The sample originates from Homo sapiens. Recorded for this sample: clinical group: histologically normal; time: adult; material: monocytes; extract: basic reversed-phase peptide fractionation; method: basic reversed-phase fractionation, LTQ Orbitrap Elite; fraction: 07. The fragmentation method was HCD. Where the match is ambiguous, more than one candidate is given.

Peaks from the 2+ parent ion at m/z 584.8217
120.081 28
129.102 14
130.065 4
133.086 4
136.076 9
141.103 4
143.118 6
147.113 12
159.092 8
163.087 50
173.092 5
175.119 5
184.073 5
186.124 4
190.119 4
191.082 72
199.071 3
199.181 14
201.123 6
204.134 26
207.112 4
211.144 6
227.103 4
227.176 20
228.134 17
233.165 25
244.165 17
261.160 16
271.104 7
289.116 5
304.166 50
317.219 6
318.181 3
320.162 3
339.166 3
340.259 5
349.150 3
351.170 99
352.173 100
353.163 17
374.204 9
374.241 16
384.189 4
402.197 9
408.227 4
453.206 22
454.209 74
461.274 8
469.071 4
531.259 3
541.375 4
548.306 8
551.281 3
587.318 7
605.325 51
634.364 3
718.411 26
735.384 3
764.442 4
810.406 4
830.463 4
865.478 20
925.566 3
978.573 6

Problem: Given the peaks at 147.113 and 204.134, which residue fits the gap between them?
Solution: The difference is 57.021, which corresponds to glycine (G), residue mass 57.021.

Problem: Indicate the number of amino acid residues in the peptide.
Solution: It contains 11 residues.

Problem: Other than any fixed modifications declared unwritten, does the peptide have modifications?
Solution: Yes, modified as follows: carbamylation on the N-terminus.

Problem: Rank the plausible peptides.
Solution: [+43.0058]-FLFLGSSGIGK
Reliability: secure, 99%
Alternatives: none

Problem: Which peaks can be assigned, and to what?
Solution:
mz,ion
147.113,y1 +K
204.134,y2 +G
317.219,y3 +I
374.241,y4 +G
461.274,y5 +S
548.306,y6 +S
605.325,y7 +G
718.411,y8 +L
865.478,y9 +F
191.082,b1 +[+43.0058]-F
304.166,b2 +L
129.102,y1-H2O
186.124,y2-H2O
587.318,y7-H2O
163.087,a1
228.134,internal GIG
289.116,internal GSSG
318.181,internal FLG
120.081,immonium F

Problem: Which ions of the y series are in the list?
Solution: y1, y2, y3, y4, y5, y6, y7, y8 and y9.

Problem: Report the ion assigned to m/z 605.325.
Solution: m/z 605.325 is assigned as y7, that is, the last 7 residues (GSSGIGK), charge 1+.